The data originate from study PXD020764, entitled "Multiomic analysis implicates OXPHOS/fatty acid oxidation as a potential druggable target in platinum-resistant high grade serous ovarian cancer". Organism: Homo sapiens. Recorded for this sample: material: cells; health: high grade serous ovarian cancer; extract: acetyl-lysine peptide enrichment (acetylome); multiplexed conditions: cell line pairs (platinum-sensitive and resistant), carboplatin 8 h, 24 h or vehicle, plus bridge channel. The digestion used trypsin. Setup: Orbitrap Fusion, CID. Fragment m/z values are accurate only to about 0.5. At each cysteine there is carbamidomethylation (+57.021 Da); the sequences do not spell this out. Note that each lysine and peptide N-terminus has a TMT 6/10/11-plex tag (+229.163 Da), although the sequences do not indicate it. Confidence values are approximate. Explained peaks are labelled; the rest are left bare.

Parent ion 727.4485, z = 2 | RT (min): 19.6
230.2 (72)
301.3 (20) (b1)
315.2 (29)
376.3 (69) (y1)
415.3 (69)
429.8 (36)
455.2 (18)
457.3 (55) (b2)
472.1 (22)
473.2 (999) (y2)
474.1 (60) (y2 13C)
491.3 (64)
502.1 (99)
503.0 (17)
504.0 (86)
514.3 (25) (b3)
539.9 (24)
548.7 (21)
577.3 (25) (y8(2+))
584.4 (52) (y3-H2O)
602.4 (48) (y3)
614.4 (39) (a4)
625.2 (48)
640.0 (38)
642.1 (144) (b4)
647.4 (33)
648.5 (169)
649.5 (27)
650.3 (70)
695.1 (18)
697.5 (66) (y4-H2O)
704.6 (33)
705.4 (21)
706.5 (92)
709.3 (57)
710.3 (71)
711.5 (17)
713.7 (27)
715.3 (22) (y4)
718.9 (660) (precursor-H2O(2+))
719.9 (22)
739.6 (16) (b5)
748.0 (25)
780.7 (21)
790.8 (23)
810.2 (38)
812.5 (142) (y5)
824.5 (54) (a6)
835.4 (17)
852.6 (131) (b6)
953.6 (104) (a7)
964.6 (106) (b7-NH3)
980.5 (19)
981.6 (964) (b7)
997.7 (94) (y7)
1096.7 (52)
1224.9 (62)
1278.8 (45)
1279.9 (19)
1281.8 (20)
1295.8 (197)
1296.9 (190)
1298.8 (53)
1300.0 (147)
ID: ARGQPLEPK [99%]
PTMs: only the fixed ones
Chemical formula: C59[13C]8H114N16[15N]2O17
Neutral mass: 1452.882 Da
Order taken from the database: none